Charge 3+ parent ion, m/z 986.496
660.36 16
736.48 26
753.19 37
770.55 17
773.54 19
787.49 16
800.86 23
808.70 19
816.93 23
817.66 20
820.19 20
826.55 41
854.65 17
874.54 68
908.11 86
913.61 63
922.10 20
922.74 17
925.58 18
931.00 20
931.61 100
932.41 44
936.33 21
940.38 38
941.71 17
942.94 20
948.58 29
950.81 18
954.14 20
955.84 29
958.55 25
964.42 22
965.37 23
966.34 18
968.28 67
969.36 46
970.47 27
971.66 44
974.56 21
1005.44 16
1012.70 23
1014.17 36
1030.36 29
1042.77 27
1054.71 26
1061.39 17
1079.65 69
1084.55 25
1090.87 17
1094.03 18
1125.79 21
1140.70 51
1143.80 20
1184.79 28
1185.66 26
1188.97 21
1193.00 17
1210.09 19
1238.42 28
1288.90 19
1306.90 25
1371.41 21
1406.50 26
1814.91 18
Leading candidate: M(+15.99)VFAGELDSLPEQAFYLVGSIDEVIAK
Confidence: 90%
Not ruled out: none
Modified residues: oxidation on M1; Chemical formula: C135H209N29O43S; Bond coverage: 8 of 26; Residues the ladder does not order: M1-L10, P11-A14, I21-K27
Identified fragments: a7 (736.48), b14++ (753.19), y7-NH3 (770.55), y7 (787.49), b15-H2O++ (817.66), b15++ (826.55), y8 (874.54), b16++ (908.11), y9 (931.61), y9 isotope (932.41), y17++ (940.38), b17++ (964.42), y10-H2O (1012.70), b18++ (1014.17), b19++ (1042.77), b10 (1079.65), y11-H2O (1125.79), y11 (1143.80), y12 (1306.90), b16 (1814.91)

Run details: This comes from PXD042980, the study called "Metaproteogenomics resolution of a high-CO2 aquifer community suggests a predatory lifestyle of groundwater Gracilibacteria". Filter protein extraction (SDS, sonication, TCA precipitation), SDS-PAGE with ten gel slices per lane, in-gel trypsin digestion; C18 nanoLC (82 min gradient) on LTQ Orbitrap Elite, CID top 20 DDA. Conditions of this sample: organism: groundwater microbial community; material: filtered groundwater biomass; setting: high-CO2 cold-water geyser groundwater; extract: SDS protein extract, in-gel tryptic digest. Cleaved with trypsin. Fragmentation: CID; instrument: LTQ Orbitrap Elite. MS2 resolution: low (0.5 m/z tolerance).